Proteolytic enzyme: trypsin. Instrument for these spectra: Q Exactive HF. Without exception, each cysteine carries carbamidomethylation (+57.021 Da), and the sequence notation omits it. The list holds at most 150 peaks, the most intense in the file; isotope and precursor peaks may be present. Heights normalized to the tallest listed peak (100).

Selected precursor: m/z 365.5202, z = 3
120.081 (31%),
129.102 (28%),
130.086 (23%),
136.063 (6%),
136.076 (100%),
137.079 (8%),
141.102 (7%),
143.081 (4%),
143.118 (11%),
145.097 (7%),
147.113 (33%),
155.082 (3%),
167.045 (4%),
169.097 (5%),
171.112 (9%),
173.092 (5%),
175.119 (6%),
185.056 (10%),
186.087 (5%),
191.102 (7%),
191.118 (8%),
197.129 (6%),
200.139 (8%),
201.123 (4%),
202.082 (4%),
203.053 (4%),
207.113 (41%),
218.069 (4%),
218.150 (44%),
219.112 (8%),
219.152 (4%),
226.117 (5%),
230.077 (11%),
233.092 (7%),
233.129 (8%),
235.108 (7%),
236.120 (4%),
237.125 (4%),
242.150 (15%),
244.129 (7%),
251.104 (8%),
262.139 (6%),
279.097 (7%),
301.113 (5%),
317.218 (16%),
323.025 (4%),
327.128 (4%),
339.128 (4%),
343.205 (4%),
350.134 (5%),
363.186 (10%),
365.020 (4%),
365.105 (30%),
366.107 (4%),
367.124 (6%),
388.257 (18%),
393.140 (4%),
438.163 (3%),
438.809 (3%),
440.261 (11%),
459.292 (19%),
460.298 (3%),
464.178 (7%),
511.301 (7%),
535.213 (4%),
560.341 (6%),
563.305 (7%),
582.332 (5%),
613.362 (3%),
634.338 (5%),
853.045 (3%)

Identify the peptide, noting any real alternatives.
AYDNATAAVAK
Match probability: 99%

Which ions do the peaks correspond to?
129.102 y1-H2O
130.086 y1-NH3
136.076 immonium Y
137.079 immonium Y 13C
143.081 int. AA
143.118 int. AV-CO
145.097 int. AT-CO
147.113 y1
155.082 int. AT-H2O
171.112 int. AV
173.092 int. AT
186.087 int. NA
200.139 y2-H2O
201.123 y2-NH3
202.082 int. DN-CO
207.113 a2
218.150 y2
219.152 y2 13C
226.117 int. ATA-H2O
230.077 int. DN
235.108 b2
242.150 int. AAV
244.129 int. ATA
251.104 int. YD-CO
279.097 int. YD
301.113 int. DNA
317.218 y3
350.134 b3
388.257 y4
393.140 int. YDN
459.292 y5
460.298 y5 13C
464.178 b4
535.213 b5
560.341 y6
613.362 y7-H2O